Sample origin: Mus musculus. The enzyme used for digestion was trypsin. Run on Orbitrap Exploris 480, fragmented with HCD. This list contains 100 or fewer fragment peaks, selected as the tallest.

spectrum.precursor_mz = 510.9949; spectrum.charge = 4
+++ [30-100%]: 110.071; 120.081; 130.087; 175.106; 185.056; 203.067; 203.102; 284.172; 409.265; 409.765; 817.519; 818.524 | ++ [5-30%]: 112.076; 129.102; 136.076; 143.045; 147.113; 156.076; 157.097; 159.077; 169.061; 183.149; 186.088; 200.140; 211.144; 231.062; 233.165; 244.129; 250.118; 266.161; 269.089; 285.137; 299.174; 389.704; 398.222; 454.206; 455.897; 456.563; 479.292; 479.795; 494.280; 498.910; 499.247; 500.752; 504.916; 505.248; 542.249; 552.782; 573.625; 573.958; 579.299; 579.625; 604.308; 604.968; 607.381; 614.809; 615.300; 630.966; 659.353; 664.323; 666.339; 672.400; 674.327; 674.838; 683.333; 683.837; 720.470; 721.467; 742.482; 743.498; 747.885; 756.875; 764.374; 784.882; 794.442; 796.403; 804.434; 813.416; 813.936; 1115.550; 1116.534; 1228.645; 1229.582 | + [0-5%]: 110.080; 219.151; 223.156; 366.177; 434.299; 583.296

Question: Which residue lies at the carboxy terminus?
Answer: Lysine (K).

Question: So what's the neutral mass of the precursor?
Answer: M = (m/z − 1.00728) × 4 = 2039.950 Da.

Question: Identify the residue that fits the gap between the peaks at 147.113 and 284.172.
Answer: The residue matching the gap of 137.059 is histidine (H), residue mass 137.059.

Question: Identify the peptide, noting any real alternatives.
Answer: {"DDGQLFHIDFGHFLDHK": "99%"}

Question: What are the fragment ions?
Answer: 147.113 [y1]; 284.172 [y2]; 659.353 [y5]; 796.403 [y6]; 500.752 [y8²⁺]; 614.809 [y10²⁺]; 683.333 [y11²⁺]; 455.897 [y11³⁺]; 756.875 [y12²⁺]; 504.916 [y12³⁺]; 813.416 [y13²⁺]; 604.308 [y15³⁺]; 231.062 [b2]; 129.102 [y1-H2O]; 130.087 [y1-NH3]; 266.161 [y2-H2O]; 389.704 [y6-H2O²⁺]; 674.327 [y11-H2O²⁺]; 203.067 [a2]; 299.174 [GQL internal]; 366.177 [HID internal]; 398.222 [LFH internal]; 110.071 [H immonium]; 120.081 [F immonium]; 505.248 [y12³⁺+i]; 683.837 [y11²⁺+i]

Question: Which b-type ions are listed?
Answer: b2.